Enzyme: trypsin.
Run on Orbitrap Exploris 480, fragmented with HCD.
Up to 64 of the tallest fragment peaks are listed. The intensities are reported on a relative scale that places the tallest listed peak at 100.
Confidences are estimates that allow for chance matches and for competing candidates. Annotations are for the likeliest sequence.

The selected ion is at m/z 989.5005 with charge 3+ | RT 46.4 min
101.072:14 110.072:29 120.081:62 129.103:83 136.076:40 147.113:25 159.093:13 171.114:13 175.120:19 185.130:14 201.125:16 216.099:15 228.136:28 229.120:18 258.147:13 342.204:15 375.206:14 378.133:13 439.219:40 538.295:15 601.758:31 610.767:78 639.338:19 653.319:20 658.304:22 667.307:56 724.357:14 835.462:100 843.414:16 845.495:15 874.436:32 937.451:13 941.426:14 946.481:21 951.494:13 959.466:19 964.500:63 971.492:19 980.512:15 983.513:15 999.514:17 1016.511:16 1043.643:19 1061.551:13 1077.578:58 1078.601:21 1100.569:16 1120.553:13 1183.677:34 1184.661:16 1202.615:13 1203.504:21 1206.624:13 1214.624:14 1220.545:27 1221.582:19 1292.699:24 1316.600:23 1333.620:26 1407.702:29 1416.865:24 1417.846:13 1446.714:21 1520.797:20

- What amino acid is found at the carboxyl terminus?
  K (lysine).

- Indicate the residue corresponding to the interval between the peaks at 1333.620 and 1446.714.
  Difference 113.094, in line with leucine or isoleucine (L/I) (residue mass 113.084).

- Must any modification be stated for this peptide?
  No, none.

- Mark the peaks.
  {"835.46": "y7", "129.10": "y1-H2O", "610.77": "b10 2+", "964.50": "y8", "120.08": "immonium F", "1077.58": "y9", "667.31": "b11 2+", "439.22": "y3", "136.08": "immonium Y", "601.76": "b10-H2O 2+", "1407.70": "y12", "1220.55": "b10", "1333.62": "b11", "147.11": "y1", "1292.70": "y11", "1316.60": "b11-NH3", "658.30": "b11-H2O 2+", "1203.50": "b10-NH3", "1446.71": "b12", "946.48": "y8-H2O", "1520.80": "y13", "639.34": "y5", "229.12": "internal DI", "843.41": "b7", "201.13": "internal VT", "538.30": "y4", "983.51": "precursor-H2O 3+", "342.20": "internal DLI", "216.10": "internal SQ", "101.07": "a1", "258.15": "y2-H2O", "378.13": "internal DFD", "159.09": "immonium W"}

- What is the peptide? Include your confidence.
  QGWDKDIDFDLIIDSQLEPVTVYEK, very strong

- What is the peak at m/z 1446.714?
  Peak m/z 1446.714 -> b12: the first 12 residues (QGWDKDIDFDLI), charge 1+.

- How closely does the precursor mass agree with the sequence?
  The calculated m/z comes out at 989.4938, for an error of +6.7 ppm.

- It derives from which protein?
  DUF2124 domain-containing protein (MMP0677, Q6LZF2, Methanococcus maripaludis), residues 134 to 158.